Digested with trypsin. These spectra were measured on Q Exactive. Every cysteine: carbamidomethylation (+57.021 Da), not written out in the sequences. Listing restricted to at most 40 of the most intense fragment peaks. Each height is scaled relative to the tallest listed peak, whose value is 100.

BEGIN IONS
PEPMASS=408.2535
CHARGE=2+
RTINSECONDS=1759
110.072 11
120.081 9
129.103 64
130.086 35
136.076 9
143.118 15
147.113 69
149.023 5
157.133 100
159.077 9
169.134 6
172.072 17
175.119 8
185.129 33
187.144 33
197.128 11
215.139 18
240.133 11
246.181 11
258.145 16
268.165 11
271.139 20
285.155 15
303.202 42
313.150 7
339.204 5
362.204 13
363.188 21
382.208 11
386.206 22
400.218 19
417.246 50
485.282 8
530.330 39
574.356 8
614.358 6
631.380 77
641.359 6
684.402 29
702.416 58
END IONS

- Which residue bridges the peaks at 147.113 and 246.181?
  The difference is 99.068, which corresponds to valine (V), residue mass 99.068.

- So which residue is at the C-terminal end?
  That is lysine (K).

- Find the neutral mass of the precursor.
  A neutral mass of 814.492 Da follows from (m/z − 1.00728) × 2.

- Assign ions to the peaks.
  - 147.113: y1 +K
- 246.181: y2 +V
- 303.202: y3 +G
- 417.246: y4 +N
- 530.330: y5 +L
- 631.380: y6 +T
- 702.416: y7 +A
- 185.129: b2 +LA
- 129.103: y1-18
- 130.086: y1-17
- 400.218: y4-17
- 614.358: y6-17
- 684.402: y7-18
- 268.165: b3-18
- 157.133: a2
- 172.072: internal-NG
- 187.144: internal-TL-28
- 197.128: internal-TL-18
- 215.139: internal-TL
- 271.139: internal-NGV
- 285.155: internal-LNG
- 386.206: internal-TLNG

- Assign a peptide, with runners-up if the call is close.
  LATLNGVK (0.99)

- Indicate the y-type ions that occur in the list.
  y1, y2, y3, y4, y5, y6 and y7.

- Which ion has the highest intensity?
  The peak at m/z 157.133 comes from a2, that is, the first 2 residues (LA), charge 1+, minus CO.

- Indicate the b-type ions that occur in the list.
  b2.

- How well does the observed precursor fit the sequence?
  Expected m/z 408.2529; deviation +1.5 ppm.